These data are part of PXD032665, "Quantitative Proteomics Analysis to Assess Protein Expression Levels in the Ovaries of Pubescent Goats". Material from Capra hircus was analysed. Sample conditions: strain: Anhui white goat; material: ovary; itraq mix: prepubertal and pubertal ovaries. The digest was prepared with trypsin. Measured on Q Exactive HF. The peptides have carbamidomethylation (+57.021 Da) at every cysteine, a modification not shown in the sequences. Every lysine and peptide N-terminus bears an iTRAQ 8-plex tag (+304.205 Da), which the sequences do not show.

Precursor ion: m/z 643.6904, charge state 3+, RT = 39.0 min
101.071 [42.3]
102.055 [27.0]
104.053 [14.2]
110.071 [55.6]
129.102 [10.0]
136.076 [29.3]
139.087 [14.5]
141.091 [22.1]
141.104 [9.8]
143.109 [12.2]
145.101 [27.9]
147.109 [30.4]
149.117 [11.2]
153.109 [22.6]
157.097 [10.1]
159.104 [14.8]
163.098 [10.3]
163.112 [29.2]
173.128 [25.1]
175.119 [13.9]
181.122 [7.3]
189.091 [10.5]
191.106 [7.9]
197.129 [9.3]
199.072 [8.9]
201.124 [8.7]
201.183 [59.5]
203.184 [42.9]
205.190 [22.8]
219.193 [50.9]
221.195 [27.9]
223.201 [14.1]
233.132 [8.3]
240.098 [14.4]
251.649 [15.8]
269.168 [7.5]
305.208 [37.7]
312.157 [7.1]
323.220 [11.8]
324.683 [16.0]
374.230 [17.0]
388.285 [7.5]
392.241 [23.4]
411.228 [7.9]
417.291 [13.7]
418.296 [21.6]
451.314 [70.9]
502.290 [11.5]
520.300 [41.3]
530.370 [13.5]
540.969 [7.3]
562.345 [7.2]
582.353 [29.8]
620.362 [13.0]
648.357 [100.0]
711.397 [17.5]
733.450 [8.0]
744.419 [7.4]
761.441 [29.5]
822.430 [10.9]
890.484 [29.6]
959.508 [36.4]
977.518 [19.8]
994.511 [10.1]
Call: SQQLESLQEMK - 0.99
Explained intensity: 42%
Neutral mass: 1928.049 Da
Annotation: 648.36 [b3], 451.31 [y1], 101.07 [Imm-Q], 520.30 [b2], 305.21 [tag ion], 959.51 [b6-H2O], 582.35 [y2], 890.48 [b5], 761.44 [b4], 102.06 [Imm-E], 392.24 [b1], 977.52 [b6], 711.40 [y3], 104.05 [Imm-M], 620.36 [a3], 502.29 [b2-H2O], 822.43 [y4-NH3], 733.45 [a4], 411.23 [y4-H2O^2], 744.42 [b4-NH3]